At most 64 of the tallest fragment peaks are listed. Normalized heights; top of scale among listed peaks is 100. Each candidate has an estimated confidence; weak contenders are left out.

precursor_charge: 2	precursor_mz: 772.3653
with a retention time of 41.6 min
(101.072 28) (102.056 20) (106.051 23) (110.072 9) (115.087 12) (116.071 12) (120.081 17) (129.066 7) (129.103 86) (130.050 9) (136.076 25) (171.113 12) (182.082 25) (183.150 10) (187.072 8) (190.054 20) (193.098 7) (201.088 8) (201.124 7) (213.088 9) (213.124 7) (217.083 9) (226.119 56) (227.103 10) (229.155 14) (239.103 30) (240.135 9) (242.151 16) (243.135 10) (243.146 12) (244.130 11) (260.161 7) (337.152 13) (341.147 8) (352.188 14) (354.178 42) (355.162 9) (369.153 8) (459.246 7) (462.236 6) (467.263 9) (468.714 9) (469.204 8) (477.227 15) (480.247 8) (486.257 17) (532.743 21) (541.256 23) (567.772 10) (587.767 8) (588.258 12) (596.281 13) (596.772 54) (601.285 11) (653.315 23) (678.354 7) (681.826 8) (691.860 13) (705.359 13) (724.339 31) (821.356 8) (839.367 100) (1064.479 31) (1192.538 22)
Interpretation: SGSHGGLQDPQQLGY (confidence 99%)
Mods: none
Molecular formula: C65H98N20O24
Precursor mass error: +6.3 ppm
Matched intensity: 59%
Backbone bonds with an ion: 9 of 14
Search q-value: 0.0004
Protein match: CREB-regulated transcription coactivator 1 (Crtc1, Q68ED7)
Location: 534-548
Protein's organism: Mus musculus
Neutral mass: 1542.716 Da
Stretches of unproven order: S1-H4, G5-L7
Explained peaks:
(101.072 28)[immonium Q] (102.056 20)[none] (106.051 23)[none] (110.072 9)[immonium H] (115.087 12)[none] (116.071 12)[none] (120.081 17)[none] (129.066 7)[none] (129.103 86)[none] (130.050 9)[none] (136.076 25)[immonium Y] (171.113 12)[internal GL] (182.082 25)[y1] (183.150 10)[none] (187.072 8)[none] (190.054 20)[none] (193.098 7)[none] (201.088 8)[none] (201.124 7)[none] (213.088 9)[internal DP] (213.124 7)[none] (217.083 9)[none] (226.119 56)[internal PQ] (227.103 10)[none] (229.155 14)[none] (239.103 30)[y2] (240.135 9)[none] (242.151 16)[internal LQ] (243.135 10)[none] (243.146 12)[none] (244.130 11)[none] (260.161 7)[none] (337.152 13)[none] (341.147 8)[internal QDP] (352.188 14)[y3] (354.178 42)[internal PQQ] (355.162 9)[none] (369.153 8)[b4] (459.246 7)[none] (462.236 6)[y4-H2O] (467.263 9)[internal PQQL] (468.714 9)[b10++] (469.204 8)[internal QDPQ] (477.227 15)[none] (480.247 8)[y4] (486.257 17)[none] (532.743 21)[b11++] (541.256 23)[none] (567.772 10)[none] (587.767 8)[b12-H2O++] (588.258 12)[b12-NH3++] (596.281 13)[b7] (596.772 54)[b12++] (601.285 11)[none] (653.315 23)[b13++] (678.354 7)[none] (681.826 8)[b14++] (691.860 13)[none] (705.359 13)[y6] (724.339 31)[b8] (821.356 8)[b9-H2O] (839.367 100)[b9] (1064.479 31)[b11] (1192.538 22)[b12]

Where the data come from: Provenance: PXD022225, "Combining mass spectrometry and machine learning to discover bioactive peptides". Sample from Mus musculus. Experimental condition: material: brain; strain: C57BL/KS; genotype: Lepr db/+; health: lean control; time: age 15 weeks. The workflow contained no protease digestion step. MS2 fragmentation method: HCD.